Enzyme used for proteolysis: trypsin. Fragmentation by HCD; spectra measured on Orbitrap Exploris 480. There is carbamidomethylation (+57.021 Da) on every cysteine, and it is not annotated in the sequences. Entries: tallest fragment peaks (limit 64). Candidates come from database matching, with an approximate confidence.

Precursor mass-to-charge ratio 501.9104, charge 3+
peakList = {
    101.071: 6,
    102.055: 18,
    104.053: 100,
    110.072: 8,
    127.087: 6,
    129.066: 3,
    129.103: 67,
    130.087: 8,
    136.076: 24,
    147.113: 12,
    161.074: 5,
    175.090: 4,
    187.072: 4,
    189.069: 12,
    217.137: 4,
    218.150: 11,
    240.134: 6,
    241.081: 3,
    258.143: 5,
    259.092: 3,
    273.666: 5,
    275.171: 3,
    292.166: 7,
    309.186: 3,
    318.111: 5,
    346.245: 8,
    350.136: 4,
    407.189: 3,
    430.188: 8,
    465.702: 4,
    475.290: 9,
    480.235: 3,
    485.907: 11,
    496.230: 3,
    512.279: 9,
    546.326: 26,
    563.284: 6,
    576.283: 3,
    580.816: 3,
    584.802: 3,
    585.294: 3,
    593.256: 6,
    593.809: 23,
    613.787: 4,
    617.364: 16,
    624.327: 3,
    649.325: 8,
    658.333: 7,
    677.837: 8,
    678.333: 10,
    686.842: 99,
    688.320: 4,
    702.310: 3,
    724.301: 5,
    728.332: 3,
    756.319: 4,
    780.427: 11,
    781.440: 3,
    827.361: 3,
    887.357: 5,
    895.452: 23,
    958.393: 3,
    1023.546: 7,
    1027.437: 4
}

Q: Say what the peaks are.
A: 104.053 imm(M), 686.842 y12^2+, 129.103 y1-18, 546.326 y5, 136.076 imm(Y), 593.809 y10^2+, 895.452 y8, 102.055 imm(E), 617.364 y6, 189.069 b2, 147.113 y1, 218.150 y2, 780.427 y7, 678.333 y12-17^2+, 512.279 y9^2+, 475.290 y4, 346.245 y3, 649.325 y11-18^2+, 677.837 y12-18^2+, 130.087 y1-17, 292.166 int YK, 658.333 y11^2+, 1023.546 y9, 240.134 int EK-18, 161.074 a2, 318.111 b3, 724.301 b6, 258.143 int EK, 273.666 y5^2+, 887.357 b7, 187.072 int GE, 350.136 int GEY, 309.186 y6^2+, 496.230 precursor-17^3+, 958.393 b8, 584.802 y10-18^2+, 585.294 y10-17^2+

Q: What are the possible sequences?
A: MGEYKDYAAEKAK - almost certain

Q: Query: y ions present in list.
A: y1, y2, y3, y4, y5, y6, y7, y8, y9, y10, y11 and y12.